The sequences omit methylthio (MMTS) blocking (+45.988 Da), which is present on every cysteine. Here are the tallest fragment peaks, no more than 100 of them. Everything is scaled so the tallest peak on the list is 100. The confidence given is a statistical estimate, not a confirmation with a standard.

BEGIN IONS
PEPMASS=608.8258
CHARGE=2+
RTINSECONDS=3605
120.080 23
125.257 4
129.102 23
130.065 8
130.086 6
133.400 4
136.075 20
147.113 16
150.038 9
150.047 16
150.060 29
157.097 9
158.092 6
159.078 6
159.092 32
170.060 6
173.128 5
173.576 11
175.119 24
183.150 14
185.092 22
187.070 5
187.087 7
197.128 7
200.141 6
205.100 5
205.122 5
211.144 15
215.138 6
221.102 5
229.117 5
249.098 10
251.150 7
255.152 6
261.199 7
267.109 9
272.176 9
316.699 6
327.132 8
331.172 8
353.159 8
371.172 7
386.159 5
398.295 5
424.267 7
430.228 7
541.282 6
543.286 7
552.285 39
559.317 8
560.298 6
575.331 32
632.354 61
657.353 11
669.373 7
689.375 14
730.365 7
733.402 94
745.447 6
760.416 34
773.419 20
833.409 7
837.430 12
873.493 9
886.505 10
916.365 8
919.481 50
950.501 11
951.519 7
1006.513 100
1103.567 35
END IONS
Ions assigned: 120.08 imm F; 157.10 internal-PS-28; 158.09 y1-17; 159.08 internal-TG; 159.09 imm W; 175.12 y1; 183.15 a2; 185.09 internal-PS; 205.10 internal-GF; 211.14 b2; 353.16 internal-PSW-18; 371.17 internal-PSW; 543.29 y10-18(2+); 552.29 y10(2+); 575.33 y5; 632.35 y6; 733.40 y7; 919.48 y8; 1006.51 y9; 1103.57 y10
Putative IDs:
1) IPSWTGPGFVR [very strong]
Mods: none | Formula: C58H85N15O14 | Calculated monoisotopic mass: 1215.6400 Da | Precursor error: -2.5 ppm | Intensity explained: 55% | Backbone bonds with an ion: 7 of 10 | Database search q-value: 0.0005 | Order taken from the database: P7-V10

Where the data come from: Species sampled: Mus musculus. Experimental condition: material: lacrimal gland; strain: BALB/c; health: healthy control; time: 38 weeks of age; extract: urea lysate, S-Trap tryptic digest. Protein digestion was performed with trypsin. Acquired on Orbitrap Fusion ETD with HCD.